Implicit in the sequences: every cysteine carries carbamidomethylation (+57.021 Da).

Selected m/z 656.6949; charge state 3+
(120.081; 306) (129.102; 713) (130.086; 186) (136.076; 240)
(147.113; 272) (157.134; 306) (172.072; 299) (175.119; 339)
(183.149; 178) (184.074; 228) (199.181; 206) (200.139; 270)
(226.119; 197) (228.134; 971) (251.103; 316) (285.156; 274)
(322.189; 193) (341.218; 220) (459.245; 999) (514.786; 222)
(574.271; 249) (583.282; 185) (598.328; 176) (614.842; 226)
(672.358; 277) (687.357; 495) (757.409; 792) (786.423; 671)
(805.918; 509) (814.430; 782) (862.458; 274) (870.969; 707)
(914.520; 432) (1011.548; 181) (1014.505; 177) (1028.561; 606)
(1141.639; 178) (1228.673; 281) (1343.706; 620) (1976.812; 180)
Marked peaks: y(1) +R = 175.119; y(2) +F = 322.189; y(3) +H = 459.245; y(4) +D = 574.271; y(5) +L = 687.357; y(6) +V = 786.423; y(7) +K = 914.520; y(8) +N = 1028.561; y(8)++ = 514.786; y(9) +I = 1141.639; y(10) +S = 1228.673; y(10)++ = 614.842; y(11) +D = 1343.706; y(11)++ = 672.358; y(13)++ +GI = 757.409; y(14)++ +N = 814.430; y(15)++ +L = 870.969; b(2) +[Carbamyl]-AI = 228.134; b(3) +L = 341.218; y(14)-NH3++ = 805.918; y(15)-NH3++ = 862.458; a(2) = 200.139; int. NG = 172.072; int. LNG = 285.156; imm(F) = 120.081
Best candidate: [Carbamyl]-AILNGIDSINKVLDHFR
ID confidence: 99%
Elemental formula: C87H142N26O26
Theoretical neutral mass: 1967.0589 Da
Explained intensity: 75%
Bond coverage: 14 of 16
From protein: Structural maintenance of chromosomes protein 3 (SMC3, Q9UQE7)
Residues: 504-520
Protein's organism: Homo sapiens

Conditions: Material from Homo sapiens was analysed. Recorded for this sample: clinical group: histologically normal; time: fetal; material: testis; extract: basic reversed-phase peptide fractionation; method: basic reversed-phase fractionation, LTQ Orbitrap Elite; fraction: 03. Proteolysis: trypsin. Spectra were acquired by HCD fragmentation.